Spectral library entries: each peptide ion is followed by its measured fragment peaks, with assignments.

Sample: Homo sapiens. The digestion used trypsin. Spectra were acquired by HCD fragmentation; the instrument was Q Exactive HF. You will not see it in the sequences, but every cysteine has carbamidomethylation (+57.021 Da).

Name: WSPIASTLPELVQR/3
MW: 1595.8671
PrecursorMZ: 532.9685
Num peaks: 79
110.072 77
120.082 236
129.103 99
130.066 89
130.086 54
132.081 27
133.086 77
136.076 138
141.103 27
143.118 46
147.113 60
157.133 28
159.092 68 Imm-W
166.087 34
173.128 60
175.119 164 y_1
177.108 36
183.116 41
183.148 147 internal PI-CO
187.142 37
199.106 108
199.180 27
201.125 166
207.112 30
211.144 95 internal PI
215.139 36 internal TL
219.176 184
227.104 156 internal PE
229.119 44
233.168 36
272.176 27
274.119 60 b_2
282.183 132 internal PIA
286.153 54 y_2-NH3
303.175 57 y_2
327.200 37
340.187 53 internal LPE
351.206 63
354.183 34
362.200 31
369.208 80
371.219 493 y_6++
375.197 38
402.245 111 y_3
434.237 51
435.225 30
452.237 57
453.248 25
467.237 31
470.270 42
484.258 46 b_4
500.276 25
504.262 30
515.335 319 y_4
523.268 37
527.296 31 p-NH3+++
555.297 78 b_5
577.289 33
583.330 37
584.346 38
596.300 33
626.346 34
636.344 39
638.338 28
644.378 248 y_5
645.370 87
680.378 42
690.344 38
707.354 86
708.346 39
717.359 54
724.392 39 y_6-NH3
725.364 66 b_7-H2O
741.428 999 y_6
743.409 97
750.437 58
839.457 40
869.418 53
1113.607 36 y_10
Conf.: high, 99%